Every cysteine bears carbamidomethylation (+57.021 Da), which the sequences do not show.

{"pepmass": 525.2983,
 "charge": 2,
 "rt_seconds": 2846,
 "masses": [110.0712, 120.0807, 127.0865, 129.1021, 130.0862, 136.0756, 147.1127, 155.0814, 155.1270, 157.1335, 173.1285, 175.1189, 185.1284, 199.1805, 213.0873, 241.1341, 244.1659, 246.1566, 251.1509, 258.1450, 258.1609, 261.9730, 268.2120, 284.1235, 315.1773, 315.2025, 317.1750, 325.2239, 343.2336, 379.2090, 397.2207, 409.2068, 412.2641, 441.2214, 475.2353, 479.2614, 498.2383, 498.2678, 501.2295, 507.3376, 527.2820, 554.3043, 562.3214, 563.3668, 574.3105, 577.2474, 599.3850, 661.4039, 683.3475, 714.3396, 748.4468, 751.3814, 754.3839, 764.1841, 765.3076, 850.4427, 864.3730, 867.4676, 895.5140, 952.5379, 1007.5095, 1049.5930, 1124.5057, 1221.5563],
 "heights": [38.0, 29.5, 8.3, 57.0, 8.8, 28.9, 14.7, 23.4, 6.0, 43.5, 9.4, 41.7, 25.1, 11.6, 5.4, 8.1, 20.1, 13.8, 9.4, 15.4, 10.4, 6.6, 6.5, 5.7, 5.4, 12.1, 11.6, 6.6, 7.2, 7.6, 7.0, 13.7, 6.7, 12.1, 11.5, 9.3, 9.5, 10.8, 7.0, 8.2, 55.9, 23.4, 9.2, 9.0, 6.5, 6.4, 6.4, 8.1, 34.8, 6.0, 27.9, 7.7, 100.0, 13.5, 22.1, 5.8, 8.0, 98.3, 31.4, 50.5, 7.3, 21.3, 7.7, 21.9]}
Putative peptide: PGFGQFIKR
Confidence in the match: almost certain
Molecular formula: C50H76N14O11
Theoretical neutral mass: 1048.5818 Da
Explained intensity: 21%
Backbone bonds with an ion: 5 of 8
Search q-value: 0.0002
Order taken from the database: G4-Q5, F6-K8
Matched peaks:
- y8, 952.54
- y1, 175.12
- y7, 895.51
- immonium F, 120.08
- y6, 748.45
- b2, 155.08
- parent, 1049.59
- y4, 563.37
- a2, 127.09

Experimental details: The proteins underwent trypsin digestion. Acquisition instrument: Orbitrap Exploris 480.